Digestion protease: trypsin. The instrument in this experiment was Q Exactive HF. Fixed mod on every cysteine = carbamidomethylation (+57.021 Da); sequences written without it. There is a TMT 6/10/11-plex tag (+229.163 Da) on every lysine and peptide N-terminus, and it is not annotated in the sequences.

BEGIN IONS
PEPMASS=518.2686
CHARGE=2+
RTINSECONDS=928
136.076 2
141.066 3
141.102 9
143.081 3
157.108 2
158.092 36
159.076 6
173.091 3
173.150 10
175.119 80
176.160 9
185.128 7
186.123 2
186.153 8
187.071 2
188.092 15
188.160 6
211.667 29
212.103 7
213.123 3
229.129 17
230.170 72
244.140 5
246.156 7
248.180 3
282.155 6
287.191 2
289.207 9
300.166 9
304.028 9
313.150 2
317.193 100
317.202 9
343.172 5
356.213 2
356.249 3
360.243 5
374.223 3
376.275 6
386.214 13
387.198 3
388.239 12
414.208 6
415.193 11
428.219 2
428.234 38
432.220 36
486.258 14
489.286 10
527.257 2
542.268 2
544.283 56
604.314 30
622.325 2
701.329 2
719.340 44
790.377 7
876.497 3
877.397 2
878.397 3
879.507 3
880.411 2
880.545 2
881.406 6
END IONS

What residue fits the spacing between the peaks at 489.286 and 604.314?
A residue mass of 115.027, that of aspartate (D), matches the observed gap of 115.028.

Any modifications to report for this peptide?
Yes, it has deamidation on N5.

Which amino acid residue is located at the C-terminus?
Residue: arginine (R).

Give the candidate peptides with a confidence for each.
* SATDN[+0.9840]AAR - 0.99

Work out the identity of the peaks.
143.081 int. AA, 157.108 y1-H2O, 158.092 y1-NH3, 159.076 int. N[+0.9840]A-CO, 173.091 int. AT, 175.119 y1, 187.071 int. N[+0.9840]A, 229.129 y2-NH3, 230.170 whole tag, 246.156 y2, 289.207 a1, 300.166 y3-NH3, 317.193 y3, 317.202 b1, 360.243 a2, 388.239 b2, 414.208 y4-H2O, 415.193 y4-NH3, 432.220 y4, 489.286 b3, 604.314 b4, 701.329 b5-H2O, 719.340 b5, 790.377 b6

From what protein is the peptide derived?
NADH dehydrogenase [ubiquinone] iron-sulfur protein 8, mitochondrial (Ndufs8, Q8K3J1), residues 52 to 59.

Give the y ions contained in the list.
y1, y2, y3 and y4.

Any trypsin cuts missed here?
There are none.

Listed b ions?
b1, b2, b3, b4, b5 and b6.